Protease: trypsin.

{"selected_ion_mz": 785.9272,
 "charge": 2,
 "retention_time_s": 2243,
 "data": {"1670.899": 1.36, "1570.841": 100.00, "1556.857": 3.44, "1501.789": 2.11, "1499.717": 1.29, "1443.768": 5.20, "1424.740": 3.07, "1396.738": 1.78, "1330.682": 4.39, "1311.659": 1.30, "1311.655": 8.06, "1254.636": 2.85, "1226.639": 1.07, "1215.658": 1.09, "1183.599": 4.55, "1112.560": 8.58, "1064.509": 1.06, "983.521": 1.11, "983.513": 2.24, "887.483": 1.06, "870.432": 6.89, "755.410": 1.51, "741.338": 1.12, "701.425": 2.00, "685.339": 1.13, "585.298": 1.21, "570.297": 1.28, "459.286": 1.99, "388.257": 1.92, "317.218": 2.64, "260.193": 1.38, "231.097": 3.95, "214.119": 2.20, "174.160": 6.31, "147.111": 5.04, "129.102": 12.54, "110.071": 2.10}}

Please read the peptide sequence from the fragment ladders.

For the precursor at m/z 785.9272 in charge state 2+, the neutral mass is 1569.840 Da.

y ladder, starting at 19.018 for water plus a proton, read from the C-terminus:
y1 147.111: +128.093 = K
y2 260.193: +113.082 = L/I
y3 317.218: +57.025 = G
y4 388.257: +71.039 = A
y5 459.286: +71.029 = A
y7 701.425: +242.139 = a gap (could be E + L/I, or K + N, in either order)
y9 887.483: +186.058 = a gap (could be A + D, or E + G, in either order)
What is left from the last y ion to MH+: 683.36 = a gap (residues unknown)

b ladder, read from the N-terminal end, beginning with a proton (1.007):
b 585.298: +584.291 = a gap (residues unknown)
b 755.410: +170.112 = a gap (could be A + V, or G + L/I, in either order)
b 870.432: +115.022 = D
b 983.513: +113.081 = L/I
b 1112.560: +129.047 = E
b 1183.599: +71.039 = A
b 1254.636: +71.037 = A
b 1311.655: +57.019 = G
b 1424.740: +113.085 = L/I
End of the b ladder to MH+ - H2O: 128.10 = K

The complement of y 887.483 lies 99.07 from b 585.298: V
The complement of y 887.483 lies 71.04 from b 755.410: A

The steps fix [gap 584.291]VADLEAAGLK, where a mass stands for residues that they leave open. Leu and Ile weigh the same, so both are written L.

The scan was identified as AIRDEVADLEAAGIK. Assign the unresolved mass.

The gap of 584.291 is AIRDE, calculated 584.292.
Calculated mass 1569.836 Da; observed 1569.840 Da.

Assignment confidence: confident
Peak labels:
mz,ion
147.11,y1
260.19,y2
317.22,y3
388.26,y4
459.29,y5
701.43,y7
887.48,y9
585.30,b5
755.41,b7
870.43,b8
983.51,b9
1112.56,b10
1183.60,b11
1254.64,b12
1311.66,b13
1424.74,b14
129.10,y1-H2O
1226.64,a12
1396.74,a14
1570.84,p